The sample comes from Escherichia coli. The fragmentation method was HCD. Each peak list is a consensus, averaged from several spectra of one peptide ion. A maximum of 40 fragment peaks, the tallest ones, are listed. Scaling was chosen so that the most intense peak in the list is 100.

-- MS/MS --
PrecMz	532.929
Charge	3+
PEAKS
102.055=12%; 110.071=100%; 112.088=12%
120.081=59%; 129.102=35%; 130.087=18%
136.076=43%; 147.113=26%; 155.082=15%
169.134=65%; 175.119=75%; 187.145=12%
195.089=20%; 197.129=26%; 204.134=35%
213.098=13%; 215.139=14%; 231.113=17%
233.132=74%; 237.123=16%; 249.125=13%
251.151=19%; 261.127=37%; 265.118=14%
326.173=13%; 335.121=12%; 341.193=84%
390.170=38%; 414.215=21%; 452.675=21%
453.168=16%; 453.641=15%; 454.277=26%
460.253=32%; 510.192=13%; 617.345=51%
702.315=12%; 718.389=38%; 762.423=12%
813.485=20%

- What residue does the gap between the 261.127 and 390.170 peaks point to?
  A residue mass of 129.043, that of glutamate (E), matches the observed gap of 129.043.

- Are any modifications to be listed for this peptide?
  Yes, oxidation on M1.

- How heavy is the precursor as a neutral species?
  1595.765 Da = 3 × (m/z − 1.00728).

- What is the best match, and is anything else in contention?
  M(+15.99)IEFDNLTYLHGK
Certainty: confident

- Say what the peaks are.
  102.06: immonium E, 110.07: immonium H, 120.08: immonium F, 129.10: y1-H2O, 130.09: y1-NH3, 136.08: immonium Y, 147.11: y1, 187.15: int. LT-CO, 195.09: int. HG, 197.13: b2-CH4SO, 204.13: y2, 215.14: int. LT, 233.13: a2, 237.12: int. TY-CO, 251.15: int. LH, 261.13: b2, 265.12: int. TY, 326.17: b3-CH4SO, 341.19: y3, 390.17: b3, 414.22: int. YLH, 454.28: y4, 617.35: y5, 702.32: b6-CH4SO, 718.39: y6

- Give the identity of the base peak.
  The ion immonium H accounts for m/z 110.071: the immonium ion of histidine.